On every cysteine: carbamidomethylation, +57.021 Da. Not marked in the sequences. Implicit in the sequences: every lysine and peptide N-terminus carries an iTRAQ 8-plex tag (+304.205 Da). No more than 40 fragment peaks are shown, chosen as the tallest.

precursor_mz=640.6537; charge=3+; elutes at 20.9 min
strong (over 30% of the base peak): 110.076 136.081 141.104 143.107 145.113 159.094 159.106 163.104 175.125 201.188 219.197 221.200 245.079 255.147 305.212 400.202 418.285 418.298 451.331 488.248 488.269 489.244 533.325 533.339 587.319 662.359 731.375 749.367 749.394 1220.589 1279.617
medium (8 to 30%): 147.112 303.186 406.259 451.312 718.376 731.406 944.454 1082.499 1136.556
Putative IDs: {"LDESVQDEIVANQR": "99%"}
Modified residues: only the fixed ones
Mass error: -26.5 ppm
Share of listed intensity explained: 25%
Bond coverage: 7 of 13
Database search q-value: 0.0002
Protein: UDP-glucose:glycoprotein glucosyltransferase (Ahy_B10g101416, A0A444WZQ5)
Species: Arachis hypogaea
Neutral mass: 1918.939 Da
Peak annotations: y5+ 587.319 | b4-H2O+ 731.375 | b2+ 533.325 | b3+ 662.359 | b1+ 418.298 | y4+ 488.248 | intact tag 305.212 | b4+ 749.394 | b8+ 1220.589

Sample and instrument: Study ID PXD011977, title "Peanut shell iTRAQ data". Sample organism: Arachis hypogaea. Recorded for this sample: run type: fraction series; material: shell; extract: high-pH reversed-phase peptide fraction; itraq channels: mixed treatment conditions. Cleavage enzyme: trypsin. These spectra were measured on TripleTOF 5600.